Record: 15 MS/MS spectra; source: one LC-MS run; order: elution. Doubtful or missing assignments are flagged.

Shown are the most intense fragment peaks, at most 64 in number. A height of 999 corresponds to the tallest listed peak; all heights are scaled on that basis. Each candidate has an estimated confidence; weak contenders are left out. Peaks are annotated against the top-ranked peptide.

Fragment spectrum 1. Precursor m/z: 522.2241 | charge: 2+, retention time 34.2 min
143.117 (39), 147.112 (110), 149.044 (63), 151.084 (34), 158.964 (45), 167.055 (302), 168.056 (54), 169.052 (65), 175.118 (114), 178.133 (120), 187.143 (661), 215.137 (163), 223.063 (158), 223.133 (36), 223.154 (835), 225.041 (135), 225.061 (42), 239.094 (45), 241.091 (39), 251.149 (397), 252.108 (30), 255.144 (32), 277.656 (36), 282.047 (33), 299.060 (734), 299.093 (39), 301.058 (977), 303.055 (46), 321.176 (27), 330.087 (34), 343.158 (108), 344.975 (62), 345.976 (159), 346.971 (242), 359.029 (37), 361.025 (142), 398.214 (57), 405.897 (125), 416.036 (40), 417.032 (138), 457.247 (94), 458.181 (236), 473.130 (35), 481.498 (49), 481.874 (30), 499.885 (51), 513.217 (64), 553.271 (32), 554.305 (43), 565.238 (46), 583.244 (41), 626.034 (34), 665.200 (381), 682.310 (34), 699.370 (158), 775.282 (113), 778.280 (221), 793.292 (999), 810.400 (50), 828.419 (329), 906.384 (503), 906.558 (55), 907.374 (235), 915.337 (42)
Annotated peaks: 147.112 [y1 +K] | 321.176 [y3 +SS] | 458.181 [y4 +D(+21.98)] | 793.292 [y7 +GYD] | 906.384 [y8 +I] | 251.149 [b2 +HI] | 775.282 [y7-H2O] | 223.154 [a2] | 513.217 [precursor-H2O 2+]
Best match: HIGYDDSSK plus a sodium ion in place of a proton (+21.982 Da), site not determined
P(correct): 90%
Measured neutral mass: 1042.434 Da

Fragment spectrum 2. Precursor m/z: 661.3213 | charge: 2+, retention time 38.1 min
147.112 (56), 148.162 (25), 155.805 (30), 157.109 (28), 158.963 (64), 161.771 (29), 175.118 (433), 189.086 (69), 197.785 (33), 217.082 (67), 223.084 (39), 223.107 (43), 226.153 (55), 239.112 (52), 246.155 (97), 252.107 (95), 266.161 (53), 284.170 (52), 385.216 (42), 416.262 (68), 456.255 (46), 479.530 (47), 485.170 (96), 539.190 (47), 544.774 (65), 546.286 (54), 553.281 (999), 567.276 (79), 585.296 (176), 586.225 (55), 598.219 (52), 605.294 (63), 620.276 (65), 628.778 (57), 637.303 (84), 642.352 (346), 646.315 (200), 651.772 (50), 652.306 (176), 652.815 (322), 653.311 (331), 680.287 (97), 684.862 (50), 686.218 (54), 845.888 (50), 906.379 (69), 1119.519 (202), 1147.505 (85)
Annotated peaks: none made
Best match: no reliable match
Measured neutral mass: 1320.628 Da

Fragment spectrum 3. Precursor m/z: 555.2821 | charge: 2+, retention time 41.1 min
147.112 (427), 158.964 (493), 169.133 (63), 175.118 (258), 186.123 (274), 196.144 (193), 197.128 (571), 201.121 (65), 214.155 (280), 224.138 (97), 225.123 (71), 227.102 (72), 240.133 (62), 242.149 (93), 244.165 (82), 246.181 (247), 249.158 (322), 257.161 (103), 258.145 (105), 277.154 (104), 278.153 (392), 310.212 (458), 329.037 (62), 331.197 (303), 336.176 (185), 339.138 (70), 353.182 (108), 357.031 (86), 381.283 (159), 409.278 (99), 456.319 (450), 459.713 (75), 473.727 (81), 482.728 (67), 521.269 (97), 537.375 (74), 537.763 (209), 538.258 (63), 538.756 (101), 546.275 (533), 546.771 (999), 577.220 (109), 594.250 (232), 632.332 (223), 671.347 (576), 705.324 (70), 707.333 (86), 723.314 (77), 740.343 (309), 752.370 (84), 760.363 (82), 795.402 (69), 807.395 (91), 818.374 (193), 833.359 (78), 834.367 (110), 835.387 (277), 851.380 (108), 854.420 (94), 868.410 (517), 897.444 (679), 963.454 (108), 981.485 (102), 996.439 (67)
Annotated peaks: 147.112 [y1 +K] | 740.343 [y6] | 868.410 [y7 +Q] | 981.485 [y8 +L] | 242.149 [b2 +QL] | 594.250 [b5 +QSD(+21.98)] | 707.333 [b6 +L] | 835.387 [b7 +Q] | 963.454 [b8 +Q] | 257.161 [y2-H2O] | 258.145 [y2-NH3] | 723.314 [y6-NH3] | 851.380 [y7-NH3] | 224.138 [b2-H2O] | 225.123 [b2-NH3] | 353.182 [b3-NH3] | 577.220 [b5-NH3] | 818.374 [b7-NH3] | 214.155 [a2] | 807.395 [a7] | 546.275 [precursor-H2O 2+] | 546.771 [precursor-NH3 2+]
Best match: QLQSDLQQK with a sodium ion in place of a proton (+21.982 Da) (unlocalised)
P(correct): 90%
From protein: IQ motif containing GTPase activating protein 1 (Iqgap1, A0A8I6AJK7)
Residues: 468-476
Measured neutral mass: 1108.550 Da

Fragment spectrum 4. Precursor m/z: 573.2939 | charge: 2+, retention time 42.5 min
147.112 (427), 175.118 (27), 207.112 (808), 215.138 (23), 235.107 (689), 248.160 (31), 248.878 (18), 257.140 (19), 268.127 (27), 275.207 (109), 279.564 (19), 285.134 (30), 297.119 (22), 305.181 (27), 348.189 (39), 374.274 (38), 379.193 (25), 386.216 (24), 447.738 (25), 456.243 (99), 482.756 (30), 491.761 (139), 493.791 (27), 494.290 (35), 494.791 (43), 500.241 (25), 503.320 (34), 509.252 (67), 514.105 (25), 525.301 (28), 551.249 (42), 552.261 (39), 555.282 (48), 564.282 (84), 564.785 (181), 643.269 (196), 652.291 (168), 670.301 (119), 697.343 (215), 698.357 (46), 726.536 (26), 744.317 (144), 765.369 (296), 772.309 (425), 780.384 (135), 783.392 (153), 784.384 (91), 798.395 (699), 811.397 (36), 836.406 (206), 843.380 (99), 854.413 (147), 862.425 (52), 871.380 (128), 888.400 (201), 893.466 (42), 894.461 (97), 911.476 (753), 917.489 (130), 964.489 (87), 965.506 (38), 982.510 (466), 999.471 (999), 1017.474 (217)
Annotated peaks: 147.112 [y1 +K] | 275.207 [y2 +K] | 374.274 [y3 +V] | 503.320 [y4 +E] | 697.343 [y6 +GD(+21.98)] | 798.395 [y7 +T] | 911.476 [y8 +L] | 456.243 [y8 2+] | 982.510 [y9 +A] | 491.761 [y9 2+] | 235.107 [b2 +YA] | 348.189 [b3 +L] | 643.269 [b6 +TGD(+21.98)] | 772.309 [b7 +E] | 871.380 [b8 +V] | 999.471 [b9 +K] | 500.241 [b9 2+] | 780.384 [y7-H2O] | 893.466 [y8-H2O] | 482.756 [y9-H2O 2+] | 207.112 [a2] | 744.317 [a7] | 843.380 [a8] | 564.282 [precursor-H2O 2+] | 564.785 [precursor-NH3 2+] | 215.138 [internal-LT]
Best match: YALTGDEVKK plus a sodium ion in place of a proton (+21.982 Da), site not determined
P(correct): 90%
Measured neutral mass: 1144.573 Da

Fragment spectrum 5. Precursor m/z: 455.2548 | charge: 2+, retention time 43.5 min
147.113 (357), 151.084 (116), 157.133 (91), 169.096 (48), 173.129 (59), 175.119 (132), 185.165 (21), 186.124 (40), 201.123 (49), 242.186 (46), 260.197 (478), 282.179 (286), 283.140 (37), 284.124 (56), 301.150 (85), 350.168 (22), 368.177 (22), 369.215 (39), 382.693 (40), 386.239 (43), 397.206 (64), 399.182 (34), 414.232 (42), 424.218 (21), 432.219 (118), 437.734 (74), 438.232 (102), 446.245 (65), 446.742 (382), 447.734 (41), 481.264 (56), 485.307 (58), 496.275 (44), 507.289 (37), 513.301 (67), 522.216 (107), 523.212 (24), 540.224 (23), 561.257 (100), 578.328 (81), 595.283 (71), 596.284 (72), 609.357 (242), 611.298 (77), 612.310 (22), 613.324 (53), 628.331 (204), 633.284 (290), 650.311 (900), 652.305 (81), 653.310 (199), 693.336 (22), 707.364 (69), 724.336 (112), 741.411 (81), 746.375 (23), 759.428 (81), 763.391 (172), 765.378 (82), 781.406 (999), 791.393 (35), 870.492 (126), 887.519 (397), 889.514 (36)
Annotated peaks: 147.113 [y1 +K] | 260.197 [y2 +I] | 397.206 [y3 +D(+21.98)] | 496.275 [y4 +V] | 609.357 [y5 +I] | 781.406 [y7 +GD] | 186.124 [b2 +KG] | 301.150 [b3 +D] | 414.232 [b4 +I] | 513.301 [b5 +V] | 650.311 [b6 +D(+21.98)] | 763.391 [b7 +I] | 242.186 [y2-H2O] | 707.364 [y6-NH3] | 382.693 [y7-NH3 2+] | 169.096 [b2-NH3] | 283.140 [b3-H2O] | 284.124 [b3-NH3] | 633.284 [b6-NH3] | 746.375 [b7-NH3] | 386.239 [a4] | 485.307 [a5] | 446.245 [precursor-H2O 2+] | 446.742 [precursor-NH3 2+] | 350.168 [internal-IVD(+21.98)]
Best match: KGDIVDIK + a sodium ion in place of a proton (+21.982 Da) (site open)
P(correct): 90%
Measured neutral mass: 908.495 Da

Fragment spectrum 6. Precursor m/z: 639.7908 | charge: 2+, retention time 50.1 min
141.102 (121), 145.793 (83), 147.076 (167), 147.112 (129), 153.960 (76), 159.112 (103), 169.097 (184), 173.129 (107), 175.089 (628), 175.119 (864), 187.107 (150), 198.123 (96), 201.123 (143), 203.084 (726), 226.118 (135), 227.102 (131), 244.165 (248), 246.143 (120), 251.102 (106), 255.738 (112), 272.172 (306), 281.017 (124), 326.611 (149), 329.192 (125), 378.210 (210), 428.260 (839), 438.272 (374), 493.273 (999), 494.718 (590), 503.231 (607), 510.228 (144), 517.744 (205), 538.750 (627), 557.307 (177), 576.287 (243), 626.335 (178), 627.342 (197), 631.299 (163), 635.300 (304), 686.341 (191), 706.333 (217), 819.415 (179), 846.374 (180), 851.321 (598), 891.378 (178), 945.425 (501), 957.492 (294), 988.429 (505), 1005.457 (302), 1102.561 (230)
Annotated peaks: 175.119 [y1 +R] | 272.172 [y2 +P] | 329.192 [y3 +G] | 428.260 [y4 +V] | 557.307 [y5 +E] | 686.341 [y6 +E] | 1005.457 [y9 +PAE(+21.98)] | 503.231 [y9 2+] | 538.750 [y10 2+ +A] | 203.084 [b2 +AM] | 851.321 [b8] | 891.378 [y8-NH3] | 988.429 [y9-NH3] | 494.718 [y9-NH3 2+] | 175.089 [a2] | 141.102 [internal-AP-CO] | 169.097 [internal-AP]
Best match: AMAPAEEEVGPR plus a sodium ion in place of a proton (+21.982 Da), site not determined
P(correct): 90%
From protein: Calmodulin regulated spectrin-associated protein family, member 3 (Camsap3, A0A8I6AHT4)
Residues: 994-1005
Measured neutral mass: 1277.567 Da

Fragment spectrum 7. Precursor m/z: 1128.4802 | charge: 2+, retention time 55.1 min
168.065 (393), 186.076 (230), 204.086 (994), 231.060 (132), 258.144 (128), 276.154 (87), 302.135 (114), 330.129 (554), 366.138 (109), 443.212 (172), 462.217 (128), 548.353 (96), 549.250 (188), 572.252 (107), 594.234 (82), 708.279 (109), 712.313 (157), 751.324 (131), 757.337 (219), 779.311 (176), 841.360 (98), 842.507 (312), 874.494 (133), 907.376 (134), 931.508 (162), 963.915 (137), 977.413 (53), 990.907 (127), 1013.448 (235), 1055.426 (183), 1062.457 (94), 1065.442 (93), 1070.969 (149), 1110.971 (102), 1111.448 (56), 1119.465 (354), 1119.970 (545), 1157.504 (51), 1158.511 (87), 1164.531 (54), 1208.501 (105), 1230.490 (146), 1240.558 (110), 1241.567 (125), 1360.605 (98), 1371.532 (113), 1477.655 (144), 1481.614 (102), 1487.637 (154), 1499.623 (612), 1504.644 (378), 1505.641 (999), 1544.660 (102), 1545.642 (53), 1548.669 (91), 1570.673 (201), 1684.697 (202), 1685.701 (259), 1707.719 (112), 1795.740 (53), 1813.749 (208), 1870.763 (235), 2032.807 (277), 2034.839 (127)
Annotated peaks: 276.154 [y2 +EK] | 462.217 [y4 +GE] | 549.250 [y5 +S] | 712.313 [y6 +Y] | 841.360 [y7 +E] | 1208.501 [y10 +HTE] | 1477.655 [y13 +PTA] | 1548.669 [y14 +A] | 1813.749 [y16 +E(+21.98)N] | 907.376 [y16 2+] | 963.915 [y17 2+ +I] | 1013.448 [y18 2+ +V] | 1070.969 [y19 2+ +D] | 231.060 [b2 +DD] | 330.129 [b3 +V] | 443.212 [b4 +I] | 594.234 [b5 +E(+21.98)] | 708.279 [b6 +N] | 779.311 [b7 +A] | 977.413 [b9 +PT] | 1544.660 [b14] | 1707.719 [b15 +Y] | 990.907 [b18 2+ +SGE] | 1055.426 [b19 2+ +E] | 258.144 [y2-H2O] | 1795.740 [y16-H2O] | 1062.457 [y19-NH3 2+] | 302.135 [a3] | 751.324 [a7] | 1119.465 [precursor-H2O 2+] | 1119.970 [precursor-NH3 2+]
Best match: DDVIENAPTAHTEEYSGEEK + a sodium ion in place of a proton (+21.982 Da) (site open)
P(correct): 90%
Measured neutral mass: 2254.946 Da

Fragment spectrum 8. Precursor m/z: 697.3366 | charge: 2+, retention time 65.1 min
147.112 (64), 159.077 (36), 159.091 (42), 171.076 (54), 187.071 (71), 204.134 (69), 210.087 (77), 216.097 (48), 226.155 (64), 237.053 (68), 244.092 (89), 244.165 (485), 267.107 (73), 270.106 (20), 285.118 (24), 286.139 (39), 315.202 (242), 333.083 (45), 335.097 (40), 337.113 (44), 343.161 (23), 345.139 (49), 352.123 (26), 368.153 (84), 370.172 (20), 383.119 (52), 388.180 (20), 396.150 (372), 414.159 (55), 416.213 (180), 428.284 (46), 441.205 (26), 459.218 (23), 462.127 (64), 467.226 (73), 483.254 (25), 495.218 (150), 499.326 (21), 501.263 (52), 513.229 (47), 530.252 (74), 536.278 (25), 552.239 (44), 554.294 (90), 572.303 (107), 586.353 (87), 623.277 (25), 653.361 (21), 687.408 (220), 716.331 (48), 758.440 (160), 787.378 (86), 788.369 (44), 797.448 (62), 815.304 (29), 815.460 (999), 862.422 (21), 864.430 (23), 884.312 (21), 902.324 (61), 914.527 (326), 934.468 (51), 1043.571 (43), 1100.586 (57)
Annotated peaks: 147.112 [y1 +K] | 244.165 [y2 +P] | 315.202 [y3 +A] | 428.284 [y4 +L] | 499.326 [y5 +A] | 586.353 [y6 +S] | 687.408 [y7 +T] | 758.440 [y8 +A] | 815.460 [y9 +G] | 914.527 [y10 +V] | 1043.571 [y11 +E] | 1100.586 [y12 +G] | 237.053 [b2 +C(+31.99)T] | 226.155 [y2-H2O] | 797.448 [y9-H2O] | 333.083 [b4-H2O] | 462.127 [b5-H2O] | 159.077 [internal-TG] | 187.071 [internal-GE] | 216.097 [internal-TGG] | 244.092 [internal-GGE] | 286.139 [internal-GEV] | 343.161 [internal-GGEV] | 345.139 [internal-TGGE]
Best match: C(+31.99)TGGEVGATSALAPK
P(correct): 90%
Elemental formula: C56H96N16O23S
Theoretical neutral mass: 1392.6555 Da
Backbone bonds with an ion: 13 of 14
Measured neutral mass: 1392.659 Da

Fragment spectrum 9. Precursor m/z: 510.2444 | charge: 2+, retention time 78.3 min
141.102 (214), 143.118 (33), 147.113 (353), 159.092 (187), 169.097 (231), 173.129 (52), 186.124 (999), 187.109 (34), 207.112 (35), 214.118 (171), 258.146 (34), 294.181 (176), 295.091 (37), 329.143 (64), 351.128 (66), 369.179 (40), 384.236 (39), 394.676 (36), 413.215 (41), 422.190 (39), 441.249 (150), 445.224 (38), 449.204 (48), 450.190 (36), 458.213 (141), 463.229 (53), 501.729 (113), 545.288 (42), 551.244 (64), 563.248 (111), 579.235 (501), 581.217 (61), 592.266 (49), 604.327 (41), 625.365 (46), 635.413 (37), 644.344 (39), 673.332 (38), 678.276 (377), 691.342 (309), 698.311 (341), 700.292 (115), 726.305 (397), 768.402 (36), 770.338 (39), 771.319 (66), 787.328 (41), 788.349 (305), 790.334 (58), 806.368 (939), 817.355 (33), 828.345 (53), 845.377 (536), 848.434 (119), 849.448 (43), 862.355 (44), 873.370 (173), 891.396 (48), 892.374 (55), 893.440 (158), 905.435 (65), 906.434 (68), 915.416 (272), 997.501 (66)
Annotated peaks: 147.113 [y1 +K] | 294.181 [y2 +F] | 441.249 [y3 +F] | 691.342 [y5 +VE(+21.98)] | 806.368 [y6 +D] | 905.435 [y7 +V] | 214.118 [b2 +NV] | 329.143 [b3 +D] | 579.235 [b5 +VE(+21.98)] | 726.305 [b6 +F] | 873.370 [b7 +F] | 673.332 [y5-H2O] | 186.124 [a2] | 551.244 [a5] | 698.311 [a6] | 845.377 [a7] | 501.729 [precursor-NH3 2+] | 906.434 [y7 M+1]
Best match: NVDVEFFK plus a sodium ion in place of a proton (+21.982 Da), site not determined
P(correct): 90%
From protein: Microtubule-associated protein 1B (Map1b, P15205)
Residues: 2364-2371
Measured neutral mass: 1018.474 Da

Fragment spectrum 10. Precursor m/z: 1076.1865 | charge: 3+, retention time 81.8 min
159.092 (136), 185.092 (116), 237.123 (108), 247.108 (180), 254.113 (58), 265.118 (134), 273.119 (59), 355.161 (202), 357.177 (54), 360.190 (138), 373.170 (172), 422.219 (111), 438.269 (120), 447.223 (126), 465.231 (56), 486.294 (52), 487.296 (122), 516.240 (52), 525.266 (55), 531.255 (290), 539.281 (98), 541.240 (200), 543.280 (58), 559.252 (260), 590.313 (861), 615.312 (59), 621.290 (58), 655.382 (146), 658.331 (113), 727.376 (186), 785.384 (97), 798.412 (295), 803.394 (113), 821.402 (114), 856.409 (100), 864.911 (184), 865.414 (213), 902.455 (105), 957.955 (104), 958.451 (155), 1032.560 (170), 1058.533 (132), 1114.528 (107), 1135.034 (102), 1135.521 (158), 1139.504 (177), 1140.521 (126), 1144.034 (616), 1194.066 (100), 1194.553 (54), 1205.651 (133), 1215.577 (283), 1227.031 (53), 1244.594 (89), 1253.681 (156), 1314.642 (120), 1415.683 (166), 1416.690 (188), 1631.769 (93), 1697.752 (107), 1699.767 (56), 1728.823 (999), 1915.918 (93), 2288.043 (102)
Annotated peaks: none made
Best match: no reliable match
Measured neutral mass: 3225.538 Da

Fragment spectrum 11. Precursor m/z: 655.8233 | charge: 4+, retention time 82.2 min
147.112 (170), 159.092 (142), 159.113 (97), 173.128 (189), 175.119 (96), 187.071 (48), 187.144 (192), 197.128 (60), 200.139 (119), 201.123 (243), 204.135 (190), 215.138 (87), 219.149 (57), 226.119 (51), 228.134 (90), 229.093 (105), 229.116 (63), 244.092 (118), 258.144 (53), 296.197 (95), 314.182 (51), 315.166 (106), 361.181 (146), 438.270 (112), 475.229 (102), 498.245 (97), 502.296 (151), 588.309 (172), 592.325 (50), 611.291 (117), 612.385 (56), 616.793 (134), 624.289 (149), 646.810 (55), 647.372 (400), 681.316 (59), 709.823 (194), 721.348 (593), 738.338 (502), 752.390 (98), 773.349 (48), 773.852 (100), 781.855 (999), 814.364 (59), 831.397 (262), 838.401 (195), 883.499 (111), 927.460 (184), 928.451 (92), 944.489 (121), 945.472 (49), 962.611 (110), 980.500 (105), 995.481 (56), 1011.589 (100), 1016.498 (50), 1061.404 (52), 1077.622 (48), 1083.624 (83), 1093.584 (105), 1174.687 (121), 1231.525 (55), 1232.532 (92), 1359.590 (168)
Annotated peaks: 147.112 [y1 +K] | 204.135 [y2 +G] | 502.296 [y5 +GLQ] | 1016.498 [y9] | 616.793 [y11 2+ +SE] | 681.316 [y12 2+ +E] | 709.823 [y13 2+ +G] | 738.338 [y14 2+ +G] | 781.855 [y15 2+ +S] | 838.401 [y16 2+ +L] | 361.181 [b3 +VFN] | 475.229 [b4 +N] | 588.309 [b5 +I] | 831.397 [b8 +GAD] | 944.489 [b9 +L] | 314.182 [y3-H2O] | 315.166 [y3-NH3] | 773.349 [y15-NH3 2+] | 814.364 [b8-NH3] | 927.460 [b9-NH3] | 928.451 [b18-H2O 2+] | 219.149 [a2] | 173.128 [internal-LS-CO] | 187.071 [internal-AD] | 200.139 [internal-NI-CO] | 201.123 [internal-LS] | 228.134 [internal-NI] | 229.093 [internal-NN] | 229.116 [internal-DL] | 244.092 [internal-EN] | 258.144 [internal-LSG] | 773.852 [y15-NH3 2+ M+1]
Best match: VFNNIGADLLSGGESENREDGLQGK at M+1
P(correct): 99%
Elemental formula: C109H175N33O42
Theoretical neutral mass: 2618.2572 Da
Backbone bonds with an ion: 14 of 24
From protein: SCY1-like protein 2 (Scyl2, A0A0G2JVC2)
Residues: 652-676
Measured neutral mass: 2619.264 Da (M+1 peak)

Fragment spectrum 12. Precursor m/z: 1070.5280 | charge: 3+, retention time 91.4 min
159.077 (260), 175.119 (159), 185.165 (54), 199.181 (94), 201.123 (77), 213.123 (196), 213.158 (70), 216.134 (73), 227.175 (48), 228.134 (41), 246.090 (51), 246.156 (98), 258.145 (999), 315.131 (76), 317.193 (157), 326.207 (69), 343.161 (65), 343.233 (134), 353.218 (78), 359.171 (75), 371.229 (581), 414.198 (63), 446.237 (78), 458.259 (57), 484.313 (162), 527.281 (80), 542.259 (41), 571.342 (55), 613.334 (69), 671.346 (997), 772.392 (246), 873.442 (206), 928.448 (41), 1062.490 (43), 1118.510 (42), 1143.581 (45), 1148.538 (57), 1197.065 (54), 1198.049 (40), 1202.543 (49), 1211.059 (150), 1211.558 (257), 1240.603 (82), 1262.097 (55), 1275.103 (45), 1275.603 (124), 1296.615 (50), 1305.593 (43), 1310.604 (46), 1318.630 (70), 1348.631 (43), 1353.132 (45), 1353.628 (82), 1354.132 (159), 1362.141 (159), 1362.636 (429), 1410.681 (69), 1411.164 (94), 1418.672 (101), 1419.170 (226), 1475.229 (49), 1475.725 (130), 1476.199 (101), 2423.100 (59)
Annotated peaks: 175.119 [y1 +R] | 246.156 [y2 +A] | 317.193 [y3 +A] | 446.237 [y4 +E] | 671.346 [y6 +PQ] | 772.392 [y7 +T] | 873.442 [y8 +T] | 159.077 [b2 +SA] | 258.145 [b3 +V] | 371.229 [b4 +L] | 484.313 [b5 +I] | 571.342 [b6 +S] | 1318.630 [b27 2+] | 1411.164 [y28-H2O 2+] | 353.218 [b4-H2O] | 343.233 [a4] | 185.165 [internal-VL-CO] | 199.181 [internal-LI-CO] | 201.123 [internal-IS] | 213.158 [internal-VL] | 216.134 [internal-SK] | 227.175 [internal-LI] | 228.134 [internal-VAG] | 315.131 [internal-AGAD]
Best match: SAVLISSKPGCFVAGADIN(+0.98)MLASCTTPQEAAR
P(correct): 70%
Next best: SAVLISSKPGCFVAGADINMLASCTTPQEAAR at M+1, probability 20%
Measured neutral mass: 3208.562 Da

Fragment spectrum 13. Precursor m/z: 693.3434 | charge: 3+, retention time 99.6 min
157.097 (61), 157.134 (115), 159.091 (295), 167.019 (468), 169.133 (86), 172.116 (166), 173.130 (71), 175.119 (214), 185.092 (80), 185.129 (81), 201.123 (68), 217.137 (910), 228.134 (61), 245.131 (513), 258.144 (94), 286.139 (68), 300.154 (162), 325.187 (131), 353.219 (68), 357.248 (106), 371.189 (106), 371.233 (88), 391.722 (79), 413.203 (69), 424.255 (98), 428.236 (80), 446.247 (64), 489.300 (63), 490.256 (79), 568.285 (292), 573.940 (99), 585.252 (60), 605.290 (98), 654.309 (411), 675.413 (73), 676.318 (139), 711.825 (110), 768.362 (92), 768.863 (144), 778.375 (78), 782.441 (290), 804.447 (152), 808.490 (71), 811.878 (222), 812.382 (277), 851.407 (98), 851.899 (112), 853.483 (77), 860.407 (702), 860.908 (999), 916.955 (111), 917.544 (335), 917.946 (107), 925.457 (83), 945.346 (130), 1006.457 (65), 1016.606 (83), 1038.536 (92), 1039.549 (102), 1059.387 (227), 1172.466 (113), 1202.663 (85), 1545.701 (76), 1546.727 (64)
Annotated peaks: 175.119 [y1 +R] | 446.247 [y3 +RD] | 568.285 [y8 2+] | 654.309 [y10 2+ +GD] | 711.825 [y11 2+ +D] | 768.362 [y12 2+ +L] | 811.878 [y13 2+ +S] | 860.407 [y14 2+ +P] | 573.940 [y14 3+] | 916.955 [y15 2+ +I] | 245.131 [b2 +MI] | 428.236 [y3-H2O] | 851.407 [y14-H2O 2+] | 851.899 [y14-NH3 2+] | 217.137 [a2] | 286.139 [internal-LDG] | 413.203 [internal-PSLD] | 585.252 [internal-PSLDGD] | 159.091 [immonium W] | 768.863 [y12 2+ M+1] | 812.382 [y13 2+ M+1] | 860.908 [y14 2+ M+1]
Best match: MIIPSLDGDLFQWDRDR at M+1
P(correct): 99%
Elemental formula: C92H141N25O28S
Theoretical neutral mass: 2076.0099 Da
Backbone bonds with an ion: 9 of 16
From protein: Eukaryotic translation initiation factor 2-alpha kinase 3 (Eif2ak3, Q9Z1Z1)
Residues: 147-163
Measured neutral mass: 2077.008 Da (M+1 peak)

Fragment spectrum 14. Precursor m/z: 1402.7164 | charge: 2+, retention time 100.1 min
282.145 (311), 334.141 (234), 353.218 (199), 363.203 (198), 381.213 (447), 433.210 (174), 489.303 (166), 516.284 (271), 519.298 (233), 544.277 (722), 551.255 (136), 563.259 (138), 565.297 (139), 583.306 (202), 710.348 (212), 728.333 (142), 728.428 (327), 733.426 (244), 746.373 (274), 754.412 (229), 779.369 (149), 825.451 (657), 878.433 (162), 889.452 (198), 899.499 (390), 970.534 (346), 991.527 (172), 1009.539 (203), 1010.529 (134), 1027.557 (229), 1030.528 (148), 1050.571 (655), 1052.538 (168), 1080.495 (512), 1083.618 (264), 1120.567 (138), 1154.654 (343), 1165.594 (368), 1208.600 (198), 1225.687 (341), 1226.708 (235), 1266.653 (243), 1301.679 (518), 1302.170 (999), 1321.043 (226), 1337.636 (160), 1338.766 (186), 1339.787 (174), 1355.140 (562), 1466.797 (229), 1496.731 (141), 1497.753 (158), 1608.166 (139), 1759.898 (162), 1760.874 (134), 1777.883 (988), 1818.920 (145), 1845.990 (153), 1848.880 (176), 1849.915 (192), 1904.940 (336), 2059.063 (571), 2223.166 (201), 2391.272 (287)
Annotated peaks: 519.298 [y5] | 733.426 [y7 +TL] | 1050.571 [y10 +SMV] | 1165.594 [y11 +N(+0.98)] | 1266.653 [y12 +T] | 1777.883 [y18] | 889.452 [y18 2+] | 2059.063 [y21 +PLA] | 1301.679 [y26 2+] | 583.306 [b6] | 746.373 [b7 +Y] | 1027.557 [b10 +PLA] | 1759.898 [y18-H2O] | 1760.874 [y18-NH3] | 282.145 [b3-H2O] | 565.297 [b6-H2O] | 1009.539 [b10-H2O] | 381.213 [internal-PPSV] | 544.277 [internal-PPSVY] | 1302.170 [y26 2+ M+1]
Best match: TTPPSVYPLAPGSAAQTN(+0.98)SMVTLGCLVK
P(correct): 90%
Elemental formula: C123H202N30O40S2
Theoretical neutral mass: 2803.4136 Da
Backbone bonds with an ion: 9 of 27
Measured neutral mass: 2803.418 Da

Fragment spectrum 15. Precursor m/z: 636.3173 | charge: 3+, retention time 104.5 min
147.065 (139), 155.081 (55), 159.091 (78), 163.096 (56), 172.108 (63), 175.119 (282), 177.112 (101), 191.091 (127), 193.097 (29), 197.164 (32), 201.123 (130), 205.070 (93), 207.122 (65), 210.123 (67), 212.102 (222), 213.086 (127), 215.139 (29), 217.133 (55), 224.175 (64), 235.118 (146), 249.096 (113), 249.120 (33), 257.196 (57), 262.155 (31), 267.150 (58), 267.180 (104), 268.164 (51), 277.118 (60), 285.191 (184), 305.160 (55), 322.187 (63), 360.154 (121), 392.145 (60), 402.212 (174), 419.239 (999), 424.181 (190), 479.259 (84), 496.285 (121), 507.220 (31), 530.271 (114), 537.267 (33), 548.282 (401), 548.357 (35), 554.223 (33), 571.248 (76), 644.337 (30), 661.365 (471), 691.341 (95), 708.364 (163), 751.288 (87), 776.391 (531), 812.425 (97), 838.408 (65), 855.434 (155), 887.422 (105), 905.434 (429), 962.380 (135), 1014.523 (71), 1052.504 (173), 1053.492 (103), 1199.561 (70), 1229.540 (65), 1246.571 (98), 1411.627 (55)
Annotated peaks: 175.119 [y1 +R] | 322.187 [y2 +F] | 419.239 [y3 +P] | 210.123 [y3 2+] | 548.282 [y4 +E] | 661.365 [y5 +L] | 776.391 [y6 +D] | 905.434 [y7 +E] | 1052.504 [y8 +F] | 1199.561 [y9 +F] | 172.108 [b1 +(+43.01)-K] | 285.191 [b2 +I] | 496.285 [b4 +PN] | 708.364 [b6 +PD] | 855.434 [b7 +F] | 1246.571 [b10 +FED] | 305.160 [y2-NH3] | 402.212 [y3-NH3] | 530.271 [y4-H2O] | 644.337 [y5-NH3] | 887.422 [y7-H2O] | 267.180 [b2-H2O] | 268.164 [b2-NH3] | 479.259 [b4-NH3] | 691.341 [b6-NH3] | 838.408 [b7-NH3] | 1229.540 [b10-NH3] | 257.196 [a2] | 212.102 [internal-PN] | 213.086 [internal-PD] | 277.118 [internal-FE] | 360.154 [internal-PDF] | 392.145 [internal-FED] | 424.181 [internal-PNPD] | 507.220 [internal-PDFF] | 571.248 [internal-PNPDF] | 751.288 [internal-PDFFED]
Best match: (+43.01)-KIPNPDFFEDLEPFR
P(correct): 90%
Elemental formula: C89H127N21O26
Theoretical neutral mass: 1905.9261 Da
Backbone bonds with an ion: 12 of 14
From protein: Calnexin (Canx, P35565)
Residues: 402-416
Measured neutral mass: 1905.930 Da

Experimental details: The sample was taken from Rattus norvegicus. The study asks how the activated GLP-1 receptor in pancreatic beta cells links to mitochondrial remodelling. Anti-FLAG co-immunoprecipitates from rat INS-1 832/3 cells stably expressing SNAP/FLAG-tagged human GLP-1R were analysed by label-free LC-MS/MS to define receptor interactors under vehicle versus brief agonist stimulation. Proteins were subjected to digestion with trypsin. The mass spectrometer used was Q Exactive, with HCD as the fragmentation method.